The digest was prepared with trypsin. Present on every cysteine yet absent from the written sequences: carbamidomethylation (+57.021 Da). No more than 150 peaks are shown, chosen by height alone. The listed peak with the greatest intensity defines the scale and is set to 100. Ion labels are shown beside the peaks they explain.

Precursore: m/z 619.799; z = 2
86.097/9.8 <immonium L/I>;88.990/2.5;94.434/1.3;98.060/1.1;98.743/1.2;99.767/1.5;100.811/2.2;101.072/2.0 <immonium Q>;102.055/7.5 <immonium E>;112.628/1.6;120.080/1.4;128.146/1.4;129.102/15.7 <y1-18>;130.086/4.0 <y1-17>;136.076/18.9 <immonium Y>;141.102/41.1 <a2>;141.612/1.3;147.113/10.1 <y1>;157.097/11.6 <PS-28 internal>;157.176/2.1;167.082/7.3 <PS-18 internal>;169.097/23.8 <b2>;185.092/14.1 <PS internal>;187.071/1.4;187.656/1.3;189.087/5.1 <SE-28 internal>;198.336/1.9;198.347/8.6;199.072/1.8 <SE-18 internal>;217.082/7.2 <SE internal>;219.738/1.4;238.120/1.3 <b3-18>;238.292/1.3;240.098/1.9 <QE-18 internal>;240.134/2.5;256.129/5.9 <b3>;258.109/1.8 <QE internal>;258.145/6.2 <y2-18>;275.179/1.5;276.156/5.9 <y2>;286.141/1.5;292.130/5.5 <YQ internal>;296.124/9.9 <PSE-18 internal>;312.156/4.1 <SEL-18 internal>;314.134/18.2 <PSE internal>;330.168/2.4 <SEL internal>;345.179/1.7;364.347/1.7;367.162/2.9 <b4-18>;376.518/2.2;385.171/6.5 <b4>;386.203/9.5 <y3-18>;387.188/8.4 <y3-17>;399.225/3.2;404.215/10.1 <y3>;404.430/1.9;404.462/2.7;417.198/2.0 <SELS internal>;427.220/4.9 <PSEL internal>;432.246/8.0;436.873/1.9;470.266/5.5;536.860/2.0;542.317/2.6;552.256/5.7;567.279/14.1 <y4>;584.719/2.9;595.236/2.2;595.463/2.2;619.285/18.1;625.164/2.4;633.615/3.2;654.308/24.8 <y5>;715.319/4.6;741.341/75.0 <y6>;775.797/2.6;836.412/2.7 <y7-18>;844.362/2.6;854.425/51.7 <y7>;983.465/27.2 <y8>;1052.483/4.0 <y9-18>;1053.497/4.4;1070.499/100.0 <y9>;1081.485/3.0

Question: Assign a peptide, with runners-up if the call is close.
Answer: APSELSSYQEK (prob. 0.99)